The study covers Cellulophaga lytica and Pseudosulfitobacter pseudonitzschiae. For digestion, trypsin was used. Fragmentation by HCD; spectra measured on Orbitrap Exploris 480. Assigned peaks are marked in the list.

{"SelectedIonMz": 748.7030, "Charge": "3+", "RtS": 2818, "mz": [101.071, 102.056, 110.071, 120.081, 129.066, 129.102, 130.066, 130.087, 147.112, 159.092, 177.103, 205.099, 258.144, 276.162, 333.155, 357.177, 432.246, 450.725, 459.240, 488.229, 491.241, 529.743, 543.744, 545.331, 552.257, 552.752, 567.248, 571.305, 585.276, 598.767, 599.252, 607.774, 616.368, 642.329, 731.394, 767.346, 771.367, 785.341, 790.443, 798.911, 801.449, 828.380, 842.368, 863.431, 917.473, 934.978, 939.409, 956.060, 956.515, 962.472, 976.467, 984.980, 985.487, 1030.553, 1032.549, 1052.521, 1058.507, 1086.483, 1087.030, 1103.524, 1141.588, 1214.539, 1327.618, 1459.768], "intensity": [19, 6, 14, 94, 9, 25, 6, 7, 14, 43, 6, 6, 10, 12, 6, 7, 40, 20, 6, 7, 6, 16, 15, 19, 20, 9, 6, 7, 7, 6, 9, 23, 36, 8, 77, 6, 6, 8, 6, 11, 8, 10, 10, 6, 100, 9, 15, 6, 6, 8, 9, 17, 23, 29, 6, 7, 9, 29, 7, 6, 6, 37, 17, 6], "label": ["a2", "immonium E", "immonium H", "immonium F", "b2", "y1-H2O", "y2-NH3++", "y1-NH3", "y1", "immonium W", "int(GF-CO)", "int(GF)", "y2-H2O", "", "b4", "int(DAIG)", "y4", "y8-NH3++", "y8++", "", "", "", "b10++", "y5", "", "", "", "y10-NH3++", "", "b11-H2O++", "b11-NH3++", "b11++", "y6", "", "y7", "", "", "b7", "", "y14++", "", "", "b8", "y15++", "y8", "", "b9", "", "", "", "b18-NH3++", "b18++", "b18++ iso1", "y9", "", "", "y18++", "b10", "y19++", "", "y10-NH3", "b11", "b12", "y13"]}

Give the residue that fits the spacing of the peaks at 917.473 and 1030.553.
The gap amounts to 113.080; the matching residue is leucine or isoleucine (L/I) at residue mass 113.084.

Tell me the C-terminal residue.
K, that is, lysine.

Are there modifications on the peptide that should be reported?
Modifications to report: none.

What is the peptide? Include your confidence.
AGFGWEHGPFQIWDAIGVEK
Reliability: firm

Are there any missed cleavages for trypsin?
None.

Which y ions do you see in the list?
y1, y4, y5, y6, y7, y8, y9, y13, y14, y15, y18 and y19.